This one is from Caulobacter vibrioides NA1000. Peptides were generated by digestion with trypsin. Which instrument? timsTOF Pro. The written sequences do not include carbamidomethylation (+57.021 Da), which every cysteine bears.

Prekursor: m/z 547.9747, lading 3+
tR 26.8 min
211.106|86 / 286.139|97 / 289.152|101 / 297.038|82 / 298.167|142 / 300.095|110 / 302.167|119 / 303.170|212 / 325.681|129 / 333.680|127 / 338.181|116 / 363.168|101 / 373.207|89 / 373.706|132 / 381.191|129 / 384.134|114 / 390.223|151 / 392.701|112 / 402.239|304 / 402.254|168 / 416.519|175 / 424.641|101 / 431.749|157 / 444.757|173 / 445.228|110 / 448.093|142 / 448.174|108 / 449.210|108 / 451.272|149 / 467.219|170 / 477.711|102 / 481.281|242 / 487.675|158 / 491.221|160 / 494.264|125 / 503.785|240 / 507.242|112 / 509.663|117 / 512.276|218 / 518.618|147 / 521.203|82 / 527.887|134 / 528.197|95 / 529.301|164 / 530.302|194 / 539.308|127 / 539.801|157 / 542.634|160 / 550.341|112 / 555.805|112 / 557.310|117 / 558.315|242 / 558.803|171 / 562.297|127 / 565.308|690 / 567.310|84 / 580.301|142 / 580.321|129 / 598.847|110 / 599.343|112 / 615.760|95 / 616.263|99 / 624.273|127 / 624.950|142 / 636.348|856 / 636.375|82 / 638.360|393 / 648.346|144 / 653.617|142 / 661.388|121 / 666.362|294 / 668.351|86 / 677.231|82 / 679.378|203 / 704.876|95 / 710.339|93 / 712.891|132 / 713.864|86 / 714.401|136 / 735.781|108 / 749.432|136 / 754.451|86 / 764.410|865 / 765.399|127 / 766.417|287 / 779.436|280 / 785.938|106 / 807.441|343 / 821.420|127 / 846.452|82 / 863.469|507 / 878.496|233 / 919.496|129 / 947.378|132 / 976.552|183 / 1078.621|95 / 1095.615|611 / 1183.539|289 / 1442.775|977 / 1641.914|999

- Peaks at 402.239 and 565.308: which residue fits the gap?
  Subtraction gives 163.069, which matches the residue mass of tyrosine (Y) (163.063).

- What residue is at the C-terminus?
  Arginine, written R.

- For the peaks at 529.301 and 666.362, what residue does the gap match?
  The gap equals 137.061 and corresponds to histidine (H), which has a residue mass of 137.059.

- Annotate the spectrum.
  402.239 y4 | 565.308 y5 +Y | 636.348 y6 +A | 764.410 y7 +Q | 863.469 y8 +V | 976.552 y9 +I | 557.310 y10 2+ +H | 1442.775 y13 +ETV | 785.938 y14 2+ +K | 529.301 b5 | 666.362 b6 +H | 333.680 b6 2+ | 779.436 b7 +I | 390.223 b7 2+ | 878.496 b8 +V | 503.785 b9 2+ +Q | 539.308 b10 2+ +A | 846.452 y8-NH3 | 712.891 y13-H2O 2+ | 512.276 b5-NH3 | 648.346 b6-H2O | 530.302 b10-H2O 2+ | 638.360 a6 | 338.181 internal TVH | 363.168 internal QAY

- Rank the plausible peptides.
  - AKETVHIVQAYVAGR - 0.99